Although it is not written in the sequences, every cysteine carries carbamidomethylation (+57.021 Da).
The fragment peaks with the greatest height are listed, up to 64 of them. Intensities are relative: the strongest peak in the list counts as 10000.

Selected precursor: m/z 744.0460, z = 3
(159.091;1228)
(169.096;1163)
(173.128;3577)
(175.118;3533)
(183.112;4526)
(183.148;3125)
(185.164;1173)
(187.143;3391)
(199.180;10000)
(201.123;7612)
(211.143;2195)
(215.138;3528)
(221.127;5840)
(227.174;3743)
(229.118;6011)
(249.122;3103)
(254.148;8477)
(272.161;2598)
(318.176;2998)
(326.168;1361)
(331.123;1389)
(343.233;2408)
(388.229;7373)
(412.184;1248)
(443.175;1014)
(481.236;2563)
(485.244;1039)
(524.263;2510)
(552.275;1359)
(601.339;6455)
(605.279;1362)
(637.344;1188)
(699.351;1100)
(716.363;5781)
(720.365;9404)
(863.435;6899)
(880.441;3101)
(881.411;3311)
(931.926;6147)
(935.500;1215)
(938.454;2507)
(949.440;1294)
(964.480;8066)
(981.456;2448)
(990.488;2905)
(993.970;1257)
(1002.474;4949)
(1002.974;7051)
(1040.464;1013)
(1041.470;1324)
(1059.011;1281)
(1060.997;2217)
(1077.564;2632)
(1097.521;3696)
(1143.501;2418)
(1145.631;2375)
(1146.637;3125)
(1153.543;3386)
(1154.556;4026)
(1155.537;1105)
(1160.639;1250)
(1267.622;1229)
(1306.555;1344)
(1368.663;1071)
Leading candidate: LIEDDRTFYLTFDNVGVGR
Conf.: 99%
Elemental formula: C100H152N26O32
Monoisotopic mass: 2229.1066 Da
Mass error: +4.3 ppm
Matched intensity: 40%
Bonds covered: 11 of 18
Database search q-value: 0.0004
Precursor neutral mass: 2229.116 Da
Order taken from the database: E3-D4, D5-F8, N14-V15, G16-G18
Marked peaks: y1 175.118; a2 199.180; b2 227.174; y4 388.229; TFY internal 412.184; y6 601.339; y7 716.363; y8 863.435; y15(2+) 880.441; y9 964.480; b8 990.488; y17-17(2+) 993.970; y17(2+) 1002.474; y17(2+) 13C 1002.974; y18(2+) 1059.011; y10 1077.564; b9 1153.543; b9 13C 1154.556

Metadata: Digest: trypsin. The instrument used was Q Exactive.